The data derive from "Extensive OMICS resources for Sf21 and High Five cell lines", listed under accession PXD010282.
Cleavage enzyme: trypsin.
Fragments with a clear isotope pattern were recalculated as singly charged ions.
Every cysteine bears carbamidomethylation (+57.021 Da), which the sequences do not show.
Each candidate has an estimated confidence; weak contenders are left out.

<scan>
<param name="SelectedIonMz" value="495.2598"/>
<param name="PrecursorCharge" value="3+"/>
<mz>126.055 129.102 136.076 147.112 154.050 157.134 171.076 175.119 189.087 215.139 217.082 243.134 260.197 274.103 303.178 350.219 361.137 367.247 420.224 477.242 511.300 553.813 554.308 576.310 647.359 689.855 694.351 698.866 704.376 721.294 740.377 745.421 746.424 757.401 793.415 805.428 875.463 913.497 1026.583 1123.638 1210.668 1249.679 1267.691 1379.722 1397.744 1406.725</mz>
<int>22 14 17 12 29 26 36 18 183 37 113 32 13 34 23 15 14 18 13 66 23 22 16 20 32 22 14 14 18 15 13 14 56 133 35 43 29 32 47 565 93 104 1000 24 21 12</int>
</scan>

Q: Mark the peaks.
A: y1 +R at 175.12, y7 at 757.40, y8 +R at 913.50, y9 +L at 1026.58, y10 +P at 1123.64, y11 +S at 1210.67, y12 +G at 1267.69, y13 2+ +E at 698.87, b2 +SE at 217.08, b3 +G at 274.10, b4 +S at 361.14, y7-NH3 at 740.38, y10-NH3 2+ at 553.81, y12-H2O at 1249.68, y13-NH3 at 1379.72, a2 at 189.09, internal PLR at 367.25

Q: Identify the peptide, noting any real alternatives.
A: SEGSPLRPPGPFSR
Conf.: 99%